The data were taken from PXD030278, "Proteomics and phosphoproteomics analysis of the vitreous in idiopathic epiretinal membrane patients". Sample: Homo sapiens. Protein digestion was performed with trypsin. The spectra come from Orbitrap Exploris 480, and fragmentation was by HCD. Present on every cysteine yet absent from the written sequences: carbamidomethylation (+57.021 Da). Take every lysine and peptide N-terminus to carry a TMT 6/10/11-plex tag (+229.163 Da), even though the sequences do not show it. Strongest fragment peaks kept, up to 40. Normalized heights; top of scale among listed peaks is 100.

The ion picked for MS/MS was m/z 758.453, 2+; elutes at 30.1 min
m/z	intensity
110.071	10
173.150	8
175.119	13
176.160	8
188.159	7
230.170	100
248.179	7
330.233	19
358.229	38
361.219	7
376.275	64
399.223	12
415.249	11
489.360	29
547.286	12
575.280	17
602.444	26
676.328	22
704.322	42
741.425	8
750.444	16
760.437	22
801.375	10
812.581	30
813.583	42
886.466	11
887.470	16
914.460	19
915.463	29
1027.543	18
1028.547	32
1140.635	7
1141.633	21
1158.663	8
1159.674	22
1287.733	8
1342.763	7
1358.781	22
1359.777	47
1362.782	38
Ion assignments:
| m/z | ion |
|---|---|
| 230.170 | whole tag |
| 376.275 | y1 |
| 704.322 | b4 |
| 358.229 | b1 |
| 812.581 | y5 |
| 489.360 | y2 |
| 602.444 | y3 |
| 676.328 | a4 |
| 330.233 | a1 |
| 914.460 | b6 |
| 1027.543 | b7 |
| 575.280 | b3 |
| 547.286 | a3 |
| 415.249 | b2 |
| 886.466 | a6 |
| 801.375 | b5 |
| 1140.635 | b8 |
Top candidate: QGCEPILIK
How sure: 0.99
Not ruled out: none
Modifications: only the fixed ones | Calculated mass: 1514.8896 Da | Explained intensity: 54% | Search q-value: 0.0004 | Taxon: Homo sapiens | Measured neutral mass: 1514.891 Da | Residues whose order the peaks leave open: none